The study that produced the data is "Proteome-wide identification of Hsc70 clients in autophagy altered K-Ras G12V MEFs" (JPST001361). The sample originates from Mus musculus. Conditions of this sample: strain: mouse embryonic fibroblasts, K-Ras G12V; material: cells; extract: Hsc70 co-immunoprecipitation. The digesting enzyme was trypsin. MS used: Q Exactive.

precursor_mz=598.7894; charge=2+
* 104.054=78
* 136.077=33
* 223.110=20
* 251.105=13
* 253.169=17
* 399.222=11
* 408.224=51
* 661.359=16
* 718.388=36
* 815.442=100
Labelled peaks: y7 at 718.388, y8 at 815.442, y8 2+ at 408.224, b2 at 251.105, y8-H2O 2+ at 399.222, a2 at 223.110, immonium M at 104.054, immonium Y at 136.077
Ranking:
  YSMPGTLNSRA, probability 90%
Elemental formula: C50H81N15O17S; Theoretical neutral mass: 1195.5656 Da; Bond coverage: 3 of 10; Protein match: PDZ and LIM domain protein 2 (Pdlim2, Q8R1G6); Location: 339-349; Observed mass: 1195.564 Da; Order not fixed by the main ion series: Y1-S2, G5-A11